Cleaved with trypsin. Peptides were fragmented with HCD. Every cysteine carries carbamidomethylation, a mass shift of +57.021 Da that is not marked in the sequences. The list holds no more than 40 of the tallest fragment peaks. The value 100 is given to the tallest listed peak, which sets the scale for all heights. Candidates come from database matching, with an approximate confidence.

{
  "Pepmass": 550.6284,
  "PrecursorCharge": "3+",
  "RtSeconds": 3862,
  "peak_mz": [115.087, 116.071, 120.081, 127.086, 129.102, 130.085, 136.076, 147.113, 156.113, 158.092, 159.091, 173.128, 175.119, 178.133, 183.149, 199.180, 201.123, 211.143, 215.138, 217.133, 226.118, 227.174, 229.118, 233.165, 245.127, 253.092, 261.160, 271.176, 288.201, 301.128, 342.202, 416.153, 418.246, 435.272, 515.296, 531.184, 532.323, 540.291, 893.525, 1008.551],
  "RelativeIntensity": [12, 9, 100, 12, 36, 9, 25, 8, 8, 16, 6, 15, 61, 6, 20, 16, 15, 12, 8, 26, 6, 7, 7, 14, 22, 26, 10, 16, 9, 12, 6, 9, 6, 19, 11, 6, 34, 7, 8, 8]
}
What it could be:
1) ILDYHDTFIPFLR (near certain, 99%)
Chemical formula: C80H116N18O20 | Calculated monoisotopic mass: 1648.8613 Da | Precursor mass error: +1.2 ppm | Explained intensity: 79% | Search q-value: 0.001 | Neutral mass: 1648.863 Da | Cleavage: one end was not made by the enzyme
Identified fragments: 120.081 immonium F; 136.076 immonium Y; 158.092 y1-NH3; 175.119 y1; 183.149 int IP-CO; 199.180 a2; 201.123 int LD-CO; 211.143 int IP; 217.133 int PF-CO; 227.174 b2; 229.118 int LD; 233.165 int FI-CO; 245.127 int PF; 253.092 int HD; 261.160 int FI; 271.176 y2-NH3; 288.201 y2; 301.128 int YH; 342.202 b3; 416.153 int DYH; 418.246 y3-NH3; 435.272 y3; 515.296 y4-NH3; 531.184 int DYHD; 532.323 y4; 893.525 y7; 1008.551 y8